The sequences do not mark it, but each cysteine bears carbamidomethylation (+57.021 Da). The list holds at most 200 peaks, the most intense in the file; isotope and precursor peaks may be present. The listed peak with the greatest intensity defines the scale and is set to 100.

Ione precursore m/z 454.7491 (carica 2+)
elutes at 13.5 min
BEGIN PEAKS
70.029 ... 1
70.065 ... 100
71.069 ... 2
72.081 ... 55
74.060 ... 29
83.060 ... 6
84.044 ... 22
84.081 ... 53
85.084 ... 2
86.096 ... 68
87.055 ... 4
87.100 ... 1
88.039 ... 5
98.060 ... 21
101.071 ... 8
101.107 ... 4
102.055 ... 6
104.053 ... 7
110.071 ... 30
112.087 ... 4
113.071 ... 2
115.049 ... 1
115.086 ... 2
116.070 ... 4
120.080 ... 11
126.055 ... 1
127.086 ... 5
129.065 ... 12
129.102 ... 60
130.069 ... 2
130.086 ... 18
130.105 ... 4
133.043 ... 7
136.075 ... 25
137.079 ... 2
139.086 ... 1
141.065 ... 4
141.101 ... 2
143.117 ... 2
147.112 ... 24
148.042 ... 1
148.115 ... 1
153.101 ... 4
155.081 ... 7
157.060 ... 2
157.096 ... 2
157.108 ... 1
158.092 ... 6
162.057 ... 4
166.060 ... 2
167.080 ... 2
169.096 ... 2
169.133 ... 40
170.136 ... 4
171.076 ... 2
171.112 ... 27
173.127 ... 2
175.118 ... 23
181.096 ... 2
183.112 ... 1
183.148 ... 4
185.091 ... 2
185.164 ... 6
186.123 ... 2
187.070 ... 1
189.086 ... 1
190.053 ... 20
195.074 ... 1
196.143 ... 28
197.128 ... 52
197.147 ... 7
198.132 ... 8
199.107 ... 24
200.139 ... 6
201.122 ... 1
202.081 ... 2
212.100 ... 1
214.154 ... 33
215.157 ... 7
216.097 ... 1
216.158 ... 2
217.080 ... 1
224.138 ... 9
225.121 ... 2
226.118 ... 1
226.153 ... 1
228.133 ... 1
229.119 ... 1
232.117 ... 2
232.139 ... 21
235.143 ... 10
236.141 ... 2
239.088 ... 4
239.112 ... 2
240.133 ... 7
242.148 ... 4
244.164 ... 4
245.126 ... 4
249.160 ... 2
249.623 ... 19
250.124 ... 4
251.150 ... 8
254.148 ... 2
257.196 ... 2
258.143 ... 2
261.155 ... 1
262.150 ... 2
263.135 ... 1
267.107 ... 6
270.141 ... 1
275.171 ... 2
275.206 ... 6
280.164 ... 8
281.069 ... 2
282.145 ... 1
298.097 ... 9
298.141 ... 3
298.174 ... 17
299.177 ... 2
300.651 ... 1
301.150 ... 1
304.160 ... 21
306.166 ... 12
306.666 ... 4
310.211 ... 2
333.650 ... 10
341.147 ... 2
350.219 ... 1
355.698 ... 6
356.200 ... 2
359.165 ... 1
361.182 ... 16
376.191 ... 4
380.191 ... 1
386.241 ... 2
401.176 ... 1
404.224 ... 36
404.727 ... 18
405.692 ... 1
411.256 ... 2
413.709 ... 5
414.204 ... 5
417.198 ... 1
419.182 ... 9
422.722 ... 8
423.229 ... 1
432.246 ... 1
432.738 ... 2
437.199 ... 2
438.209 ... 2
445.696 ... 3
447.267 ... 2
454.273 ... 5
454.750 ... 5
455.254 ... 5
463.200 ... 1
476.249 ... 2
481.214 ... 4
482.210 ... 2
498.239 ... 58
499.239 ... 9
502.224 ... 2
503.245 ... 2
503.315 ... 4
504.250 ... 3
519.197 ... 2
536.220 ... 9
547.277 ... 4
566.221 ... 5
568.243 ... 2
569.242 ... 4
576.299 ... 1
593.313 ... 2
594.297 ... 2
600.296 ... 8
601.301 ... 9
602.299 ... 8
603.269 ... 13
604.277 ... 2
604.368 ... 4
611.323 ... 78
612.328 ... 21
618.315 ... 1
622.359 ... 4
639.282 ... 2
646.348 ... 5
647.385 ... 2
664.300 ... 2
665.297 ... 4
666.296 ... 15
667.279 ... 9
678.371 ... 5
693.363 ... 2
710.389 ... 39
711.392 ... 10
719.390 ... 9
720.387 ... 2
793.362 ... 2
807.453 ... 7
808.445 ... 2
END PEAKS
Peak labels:
70.065	Imm-P
71.069	Imm-P isotope
72.081	Imm-V
74.060	a1
84.044	Imm-E-H2O
86.096	Imm-L/I
87.100	Imm-L/I isotope
102.055	Imm-E
110.071	Imm-H
112.087	Imm-R-NH3
157.108	y1-H2O
158.092	y1-NH3
169.133	int PV-CO
170.136	int PV-CO isotope
171.112	a2
175.118	y1
181.096	b2-H2O
187.070	int EG
197.128	int PV
198.132	int PV isotope
199.107	b2
232.139	y2
239.112	int HE-CO
249.623	y4^2
250.124	y4^2 isotope
251.150	int LH
267.107	int HE
280.164	b3-H2O
298.174	b3
299.177	b3 isotope
306.166	y5^2
306.666	y5^2 isotope
310.211	int PVL
350.219	int VLH
355.698	y6^2
356.200	y6^2 isotope
361.182	y3
380.191	int LHE
404.224	y7^2
404.727	y7^2 isotope
411.256	b4
447.267	int PVLH
454.750	p^2
455.254	p^2 isotope
481.214	y4-NH3
498.239	y4
499.239	y4 isotope
593.313	y5-H2O
594.297	y5-NH3
611.323	y5
612.328	y5 isotope
693.363	y6-NH3
710.389	y6
711.392	y6 isotope
807.453	y7
Top hit: TPVLHEGR, probability 99%
Modified residues: none
Precursor error: -4.3 ppm
Share of listed intensity explained: 54%
Bond coverage: 7 of 7
Order not shown by the fragments: none

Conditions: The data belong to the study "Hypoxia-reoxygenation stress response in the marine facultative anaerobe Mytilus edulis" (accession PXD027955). The sample derives from Mytilus edulis. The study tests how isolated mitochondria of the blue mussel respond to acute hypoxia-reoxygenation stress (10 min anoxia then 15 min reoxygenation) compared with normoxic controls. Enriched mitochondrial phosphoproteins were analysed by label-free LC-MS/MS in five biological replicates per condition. The sample: material: digestive gland mitochondria; extract: phosphoprotein enrichment; treatment: normoxic control. Enzymatic digestion was performed using trypsin. Instrument = Q Exactive.